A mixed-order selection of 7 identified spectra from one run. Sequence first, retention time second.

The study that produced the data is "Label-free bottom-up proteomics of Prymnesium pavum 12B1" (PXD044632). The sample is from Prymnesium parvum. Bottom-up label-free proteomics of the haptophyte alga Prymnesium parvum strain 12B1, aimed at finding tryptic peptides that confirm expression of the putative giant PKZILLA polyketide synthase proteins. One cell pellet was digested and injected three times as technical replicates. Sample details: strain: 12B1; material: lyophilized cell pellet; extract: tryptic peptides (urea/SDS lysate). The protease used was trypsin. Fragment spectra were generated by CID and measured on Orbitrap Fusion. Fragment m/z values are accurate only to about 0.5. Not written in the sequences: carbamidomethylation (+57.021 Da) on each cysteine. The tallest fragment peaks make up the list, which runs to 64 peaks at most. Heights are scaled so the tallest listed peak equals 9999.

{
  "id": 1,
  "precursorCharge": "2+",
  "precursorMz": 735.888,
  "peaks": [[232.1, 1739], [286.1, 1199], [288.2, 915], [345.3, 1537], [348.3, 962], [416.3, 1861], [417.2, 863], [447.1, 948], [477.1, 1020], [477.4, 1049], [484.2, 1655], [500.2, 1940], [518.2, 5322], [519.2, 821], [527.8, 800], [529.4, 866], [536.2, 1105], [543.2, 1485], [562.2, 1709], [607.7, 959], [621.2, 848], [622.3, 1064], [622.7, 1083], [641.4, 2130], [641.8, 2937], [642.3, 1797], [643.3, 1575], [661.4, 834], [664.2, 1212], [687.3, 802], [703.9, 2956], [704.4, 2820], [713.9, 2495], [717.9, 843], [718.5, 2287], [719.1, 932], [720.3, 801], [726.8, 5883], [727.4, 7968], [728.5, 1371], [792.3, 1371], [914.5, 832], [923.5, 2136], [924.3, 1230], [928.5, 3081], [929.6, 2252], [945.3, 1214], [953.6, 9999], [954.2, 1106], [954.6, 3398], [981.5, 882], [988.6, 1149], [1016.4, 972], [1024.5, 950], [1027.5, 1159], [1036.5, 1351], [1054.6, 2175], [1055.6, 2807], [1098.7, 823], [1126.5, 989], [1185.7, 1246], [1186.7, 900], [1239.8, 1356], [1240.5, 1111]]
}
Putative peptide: ADVMTPQGAAIAIGR
Probability correct: 0.99
Assignments: y2 +GR = 232.1, y3 +I = 345.3, y4 +A = 416.3, y5 +I = 529.4, y10 = 953.6, y10(2+) = 477.4, y11 +T = 1054.6, y11(2+) = 527.8, y12 +M = 1185.7, b3 +ADV = 286.1, b4 +M = 417.2, b5 +T = 518.2, b11 = 1055.6, b12 +A = 1126.5, b13 +I = 1239.8, b5-H2O = 500.2, a10 = 914.5, a11 = 1027.5, p-H2O(2+) = 727.4, b5+i = 519.2, y12+i = 1186.7
Eluted at 79.3 min

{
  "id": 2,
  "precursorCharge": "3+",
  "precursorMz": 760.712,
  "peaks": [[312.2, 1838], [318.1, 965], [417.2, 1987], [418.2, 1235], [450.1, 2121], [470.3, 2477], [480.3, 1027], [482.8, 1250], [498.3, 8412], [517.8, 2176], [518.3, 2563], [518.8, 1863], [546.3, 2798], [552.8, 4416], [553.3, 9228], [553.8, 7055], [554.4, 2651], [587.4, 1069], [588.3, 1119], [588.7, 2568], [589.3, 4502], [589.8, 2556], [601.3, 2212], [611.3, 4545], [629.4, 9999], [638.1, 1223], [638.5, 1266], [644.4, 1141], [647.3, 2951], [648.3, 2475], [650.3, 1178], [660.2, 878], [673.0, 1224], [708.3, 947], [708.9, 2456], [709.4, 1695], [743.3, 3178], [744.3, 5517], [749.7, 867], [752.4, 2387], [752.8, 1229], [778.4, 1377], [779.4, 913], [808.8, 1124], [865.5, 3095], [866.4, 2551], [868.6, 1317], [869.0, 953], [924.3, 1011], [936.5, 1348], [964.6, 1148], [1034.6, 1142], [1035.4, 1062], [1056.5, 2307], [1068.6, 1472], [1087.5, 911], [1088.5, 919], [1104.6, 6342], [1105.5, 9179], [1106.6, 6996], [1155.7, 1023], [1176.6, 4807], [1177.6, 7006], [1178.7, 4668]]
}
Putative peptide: APAPVAMPEVAAAPAASMTEAQAK
Probability correct: 0.99
Assignments: y4 = 417.2, y5 +E = 546.3, y6 +T = 647.3, y7 +M = 778.4, y8 +S = 865.5, y9 +A = 936.5, y11 +PA = 1104.6, y12(2+) +A = 588.3, y22(2+) = 1056.5, b7 = 638.5, b11 = 1034.6, b12(2+) +A = 553.3, b13 +A = 1176.6, b13(2+) = 589.3, b15(2+) +PA = 673.0, b17(2+) +AS = 752.4, y11-NH3 or b12-H2O = 1087.5, b12 or y23(2+) = 1105.5
Eluted at 84.7 min

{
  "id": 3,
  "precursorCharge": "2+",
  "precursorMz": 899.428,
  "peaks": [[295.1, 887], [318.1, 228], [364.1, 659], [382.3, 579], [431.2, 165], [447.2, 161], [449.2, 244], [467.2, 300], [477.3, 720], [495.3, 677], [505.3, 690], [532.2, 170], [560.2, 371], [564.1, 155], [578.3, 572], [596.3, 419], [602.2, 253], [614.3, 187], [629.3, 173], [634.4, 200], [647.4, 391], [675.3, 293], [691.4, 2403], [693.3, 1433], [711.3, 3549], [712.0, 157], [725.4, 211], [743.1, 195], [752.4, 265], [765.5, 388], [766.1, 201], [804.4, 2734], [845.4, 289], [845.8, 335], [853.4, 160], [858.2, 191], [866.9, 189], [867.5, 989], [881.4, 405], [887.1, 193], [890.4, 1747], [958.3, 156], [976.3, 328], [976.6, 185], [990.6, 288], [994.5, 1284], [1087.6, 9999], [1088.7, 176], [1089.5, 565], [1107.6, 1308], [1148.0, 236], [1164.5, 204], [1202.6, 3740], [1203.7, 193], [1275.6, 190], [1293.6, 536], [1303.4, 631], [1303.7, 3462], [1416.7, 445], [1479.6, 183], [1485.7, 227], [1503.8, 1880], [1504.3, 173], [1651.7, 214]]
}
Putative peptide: FM(ox)SLTDPSVLGEGETAK
Probability correct: 0.99
Assignments: y5 = 505.3, y6 +E = 634.4, y7 +G = 691.4, y8 +L = 804.4, y10 +SV = 990.6, y11 +P = 1087.6, y12 +D = 1202.6, y13 +T = 1303.7, y14 +L = 1416.7, y15 +S = 1503.8, y15(2+) = 752.4, b2 +FM(ox) = 295.1, b3 +S = 382.3, b4 +L = 495.3, b5 +T = 596.3, b6 +D = 711.3, b9 +PSV = 994.5, b10 +L = 1107.6, b11 +G = 1164.5, b12 +E = 1293.6, b16 = 1651.7, y15-H2O = 1485.7, b3-H2O = 364.1, b4-H2O = 477.3, b5-H2O = 578.3, b6-H2O = 693.3, b10-H2O = 1089.5, b12-H2O = 1275.6, a4 = 467.2, a8 = 867.5, p-H2O(2+) = 890.4, y11+i = 1088.7, y12+i = 1203.7
Eluted at 80.5 min

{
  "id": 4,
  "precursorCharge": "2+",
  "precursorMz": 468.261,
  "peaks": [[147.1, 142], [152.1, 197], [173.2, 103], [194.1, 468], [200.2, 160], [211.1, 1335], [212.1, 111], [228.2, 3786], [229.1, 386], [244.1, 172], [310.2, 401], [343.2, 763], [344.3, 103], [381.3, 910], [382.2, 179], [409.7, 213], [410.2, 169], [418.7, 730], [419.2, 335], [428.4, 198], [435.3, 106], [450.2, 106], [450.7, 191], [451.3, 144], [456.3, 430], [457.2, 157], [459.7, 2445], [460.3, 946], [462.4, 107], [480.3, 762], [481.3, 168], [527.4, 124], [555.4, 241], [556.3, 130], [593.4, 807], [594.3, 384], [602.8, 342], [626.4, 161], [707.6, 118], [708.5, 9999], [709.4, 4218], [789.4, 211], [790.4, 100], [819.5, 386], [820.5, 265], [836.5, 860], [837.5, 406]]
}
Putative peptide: VQDIVAYK
Probability correct: 0.99
Assignments: y2 +YK = 310.2, y3 +A = 381.3, y4 +V = 480.3, y5 +I = 593.4, y6 +D = 708.5, y7 +Q = 836.5, y7(2+) = 418.7, b2 +VQ = 228.2, b3 +D = 343.2, b4 +I = 456.3, b5 +V = 555.4, b6 +A = 626.4, b7 +Y = 789.4, y7-NH3 = 819.5, y7-H2O(2+) = 409.7, b2-NH3 = 211.1, y3+i = 382.2, b4+i = 457.2, y4+i = 481.3, y5+i = 594.3, y6+i = 709.4, b7+i = 790.4, y7+i = 837.5
Eluted at 44.4 min

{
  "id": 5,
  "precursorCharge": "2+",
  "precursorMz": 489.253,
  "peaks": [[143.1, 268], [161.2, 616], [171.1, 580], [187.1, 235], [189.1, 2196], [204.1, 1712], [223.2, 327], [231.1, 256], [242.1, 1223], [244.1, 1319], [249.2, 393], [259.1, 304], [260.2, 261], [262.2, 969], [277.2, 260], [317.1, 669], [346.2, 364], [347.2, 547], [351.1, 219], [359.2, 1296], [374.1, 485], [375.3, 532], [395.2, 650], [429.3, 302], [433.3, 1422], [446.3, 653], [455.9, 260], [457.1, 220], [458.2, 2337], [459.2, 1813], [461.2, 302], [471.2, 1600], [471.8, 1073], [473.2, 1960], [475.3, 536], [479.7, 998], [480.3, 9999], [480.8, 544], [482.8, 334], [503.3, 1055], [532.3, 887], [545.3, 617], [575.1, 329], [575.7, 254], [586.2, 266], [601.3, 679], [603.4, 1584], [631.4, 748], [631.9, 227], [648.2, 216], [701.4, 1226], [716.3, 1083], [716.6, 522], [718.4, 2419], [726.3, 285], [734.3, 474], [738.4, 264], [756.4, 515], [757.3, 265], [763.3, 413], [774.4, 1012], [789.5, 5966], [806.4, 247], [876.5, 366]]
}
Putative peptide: TSASQWLGK
Probability correct: 0.99
Assignments: y2 +GK = 204.1, y4 +WL = 503.3, y5 +Q = 631.4, y6 +S = 718.4, y7 +A = 789.5, y7(2+) = 395.2, y8 +S = 876.5, b2 +TS = 189.1, b3 +A = 260.2, b4 +S = 347.2, b5 +Q = 475.3, b7 +WL = 774.4, y2-NH3 = 187.1, y6-NH3 = 701.4, b2-H2O = 171.1, b3-H2O = 242.1, b5-NH3 = 458.2, b7-H2O = 756.4, a2 = 161.2, p-H2O(2+) = 480.3
Eluted at 51.0 min

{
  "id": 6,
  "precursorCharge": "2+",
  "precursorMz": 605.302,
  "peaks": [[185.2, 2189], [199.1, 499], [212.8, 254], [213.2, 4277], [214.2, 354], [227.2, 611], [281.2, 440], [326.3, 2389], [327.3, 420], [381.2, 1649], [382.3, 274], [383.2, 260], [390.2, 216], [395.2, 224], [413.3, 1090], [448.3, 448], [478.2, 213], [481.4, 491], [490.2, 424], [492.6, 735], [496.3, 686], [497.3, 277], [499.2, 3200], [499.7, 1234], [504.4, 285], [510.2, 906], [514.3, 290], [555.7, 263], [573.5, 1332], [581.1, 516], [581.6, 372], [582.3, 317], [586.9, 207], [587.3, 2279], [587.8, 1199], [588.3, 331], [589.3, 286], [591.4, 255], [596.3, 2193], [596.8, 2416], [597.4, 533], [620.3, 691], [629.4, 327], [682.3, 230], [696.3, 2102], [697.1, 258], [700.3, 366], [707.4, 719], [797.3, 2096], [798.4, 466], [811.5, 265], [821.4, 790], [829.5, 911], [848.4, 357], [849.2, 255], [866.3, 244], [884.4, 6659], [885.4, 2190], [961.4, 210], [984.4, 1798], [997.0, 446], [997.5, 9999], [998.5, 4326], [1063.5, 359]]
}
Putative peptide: VIISTDAESM(ox)K
Probability correct: 0.99
Assignments: y3 +SM(ox)K = 381.2, y4 +E = 510.2, y6 +DA = 696.3, y7 +T = 797.3, y8 +S = 884.4, y9 +I = 997.5, y9(2+) = 499.2, b2 +VI = 213.2, b3 +I = 326.3, b4 +S = 413.3, b5 +T = 514.3, b6 +D = 629.4, b7 +A = 700.3, b8 +E = 829.5, b10 +SM(ox) = 1063.5, y8-H2O = 866.3, b4-H2O = 395.2, b5-H2O = 496.3, b7-H2O = 682.3, b8-H2O = 811.5, a2 = 185.2, p-H2O(2+) = 596.3, y3+i = 382.3, b5-H2O+i = 497.3, y7+i = 798.4, y8+i = 885.4, y9+i = 998.5
Eluted at 37.5 min

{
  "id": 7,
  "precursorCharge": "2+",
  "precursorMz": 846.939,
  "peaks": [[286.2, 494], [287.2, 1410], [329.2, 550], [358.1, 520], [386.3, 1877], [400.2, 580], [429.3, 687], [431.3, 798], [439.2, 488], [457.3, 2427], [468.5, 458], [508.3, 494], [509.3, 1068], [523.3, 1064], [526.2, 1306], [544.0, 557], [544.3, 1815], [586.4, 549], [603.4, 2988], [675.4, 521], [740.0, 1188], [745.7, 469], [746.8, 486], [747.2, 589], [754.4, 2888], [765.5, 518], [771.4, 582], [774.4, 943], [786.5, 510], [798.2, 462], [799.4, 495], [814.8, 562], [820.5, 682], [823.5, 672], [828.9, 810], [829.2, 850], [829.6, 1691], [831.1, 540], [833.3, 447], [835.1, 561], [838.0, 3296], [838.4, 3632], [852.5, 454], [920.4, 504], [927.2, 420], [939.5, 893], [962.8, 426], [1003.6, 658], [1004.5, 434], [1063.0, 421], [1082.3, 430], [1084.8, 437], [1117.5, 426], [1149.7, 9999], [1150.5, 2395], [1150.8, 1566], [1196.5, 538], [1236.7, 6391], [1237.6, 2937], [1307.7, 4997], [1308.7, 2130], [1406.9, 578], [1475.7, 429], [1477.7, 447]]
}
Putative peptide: SQAVASPISSYELAAAK
Probability correct: 0.99
Assignments: y7 = 765.5, y8 +S = 852.5, y9 +S = 939.5, y11 +PI = 1149.7, y12 +S = 1236.7, y13 +A = 1307.7, y14 +V = 1406.9, y15 +A = 1477.7, b3 +SQA = 287.2, b4 +V = 386.3, b5 +A = 457.3, b6 +S = 544.3, b8 +PI = 754.4, b15 = 1475.7, b5-H2O = 439.2, b6-H2O = 526.2, b9-H2O = 823.5, a4 = 358.1, a5 = 429.3, p-H2O(2+) = 838.0, y11+i = 1150.5, y12+i = 1237.6, y13+i = 1308.7
Eluted at 78.9 min